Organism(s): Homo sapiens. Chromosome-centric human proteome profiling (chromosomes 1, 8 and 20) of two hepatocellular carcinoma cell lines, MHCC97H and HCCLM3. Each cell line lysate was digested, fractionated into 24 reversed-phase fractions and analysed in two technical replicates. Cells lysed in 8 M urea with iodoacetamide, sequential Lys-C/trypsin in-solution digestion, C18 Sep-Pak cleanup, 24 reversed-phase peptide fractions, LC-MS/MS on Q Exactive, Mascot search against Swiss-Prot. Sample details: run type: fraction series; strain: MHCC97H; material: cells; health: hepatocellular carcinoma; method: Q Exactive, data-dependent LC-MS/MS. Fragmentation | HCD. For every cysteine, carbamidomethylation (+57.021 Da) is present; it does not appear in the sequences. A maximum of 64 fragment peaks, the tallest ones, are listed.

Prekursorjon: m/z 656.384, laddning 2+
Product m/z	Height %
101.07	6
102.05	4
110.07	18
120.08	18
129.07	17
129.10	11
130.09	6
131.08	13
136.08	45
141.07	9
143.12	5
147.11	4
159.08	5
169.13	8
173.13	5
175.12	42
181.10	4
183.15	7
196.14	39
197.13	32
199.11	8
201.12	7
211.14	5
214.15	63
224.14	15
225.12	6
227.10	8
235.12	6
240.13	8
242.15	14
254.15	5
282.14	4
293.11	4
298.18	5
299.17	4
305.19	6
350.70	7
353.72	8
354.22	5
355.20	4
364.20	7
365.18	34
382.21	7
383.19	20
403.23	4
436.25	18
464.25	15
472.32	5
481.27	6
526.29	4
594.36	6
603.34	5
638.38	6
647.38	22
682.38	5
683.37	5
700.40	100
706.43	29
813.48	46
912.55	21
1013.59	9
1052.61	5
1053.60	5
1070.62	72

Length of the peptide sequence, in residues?
12 residues in total.

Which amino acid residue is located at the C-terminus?
Arginine, R.

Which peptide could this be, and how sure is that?
QIGTVLPSLIDR (confidence 0.99)

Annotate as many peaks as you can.
101.07 = a1 | 131.08 = int(GT-CO) | 141.07 = int(GT-H2O) | 159.08 = int(GT) | 173.13 = int(TV-CO) | 175.12 = y1 | 183.15 = int(LP-CO) | 201.12 = int(TV) | 211.14 = int(LP) | 214.15 = a2 | 224.14 = b2-H2O | 225.12 = b2-NH3 | 242.15 = b2 | 282.14 = b3-NH3 | 298.18 = int(LPS) | 299.17 = b3 | 350.70 = y6++ | 382.21 = b4-H2O | 383.19 = b4-NH3 | 403.23 = y3 | 481.27 = b5-H2O | 526.29 = int(PSLID) | 594.36 = b6-H2O | 603.34 = y5 | 647.38 = precursor-H2O++ | 682.38 = y6-H2O | 683.37 = y6-NH3 | 700.40 = y6 | 813.48 = y7 | 912.55 = y8 | 1013.59 = y9 | 1052.61 = y10-H2O | 1053.60 = y10-H2O 13C | 1070.62 = y10